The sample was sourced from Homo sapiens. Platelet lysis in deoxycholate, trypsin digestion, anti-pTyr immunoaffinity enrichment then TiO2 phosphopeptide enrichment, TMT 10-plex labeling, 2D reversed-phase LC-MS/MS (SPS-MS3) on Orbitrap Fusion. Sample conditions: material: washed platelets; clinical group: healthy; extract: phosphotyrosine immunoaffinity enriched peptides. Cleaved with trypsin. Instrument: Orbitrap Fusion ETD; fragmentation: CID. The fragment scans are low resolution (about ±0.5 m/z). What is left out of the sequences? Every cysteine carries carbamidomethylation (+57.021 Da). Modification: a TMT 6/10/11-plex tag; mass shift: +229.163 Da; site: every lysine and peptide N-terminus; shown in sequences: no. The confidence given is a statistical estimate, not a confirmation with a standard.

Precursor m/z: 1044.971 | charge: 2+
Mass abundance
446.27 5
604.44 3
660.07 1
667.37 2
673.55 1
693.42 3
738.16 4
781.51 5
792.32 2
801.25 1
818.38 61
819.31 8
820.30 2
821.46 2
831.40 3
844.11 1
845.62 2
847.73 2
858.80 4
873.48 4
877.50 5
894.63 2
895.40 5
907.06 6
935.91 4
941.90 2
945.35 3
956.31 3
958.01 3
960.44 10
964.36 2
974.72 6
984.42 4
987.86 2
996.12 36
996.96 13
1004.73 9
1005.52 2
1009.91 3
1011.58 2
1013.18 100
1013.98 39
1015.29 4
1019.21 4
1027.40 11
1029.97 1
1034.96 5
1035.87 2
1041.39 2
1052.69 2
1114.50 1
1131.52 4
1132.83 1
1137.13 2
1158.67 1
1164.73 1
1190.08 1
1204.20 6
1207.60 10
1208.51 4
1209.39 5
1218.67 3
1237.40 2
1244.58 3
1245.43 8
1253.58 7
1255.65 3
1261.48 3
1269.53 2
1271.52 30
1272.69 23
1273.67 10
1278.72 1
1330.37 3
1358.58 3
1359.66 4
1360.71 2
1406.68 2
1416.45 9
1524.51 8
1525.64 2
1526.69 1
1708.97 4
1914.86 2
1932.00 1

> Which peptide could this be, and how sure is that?
MY[Phospho]VDPSEINPSM[Oxidation]PQR, 98%

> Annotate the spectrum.
1271.52: y11, 604.44: b2, 818.38: b4, 1131.52: b7, 1244.58: b8, 1358.58: b9, 1914.86: b14, 1253.58: y11-H2O, 984.42: b6-H2O, 1524.51: b11-H2O, 819.31: b4 isotope, 1272.69: y11 isotope

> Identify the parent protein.
1-phosphatidylinositol 4,5-bisphosphate phosphodiesterase gamma-2 (PLCG2, P16885), residues 758 to 772.

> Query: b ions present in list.
b2, b4, b7, b8, b9 and b14.

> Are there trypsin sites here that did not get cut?
None present.

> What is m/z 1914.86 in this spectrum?
Assignment for m/z 1914.86: b14, i.e. the first 14 residues (MYVDPSEINPSMPQ), charge 1+.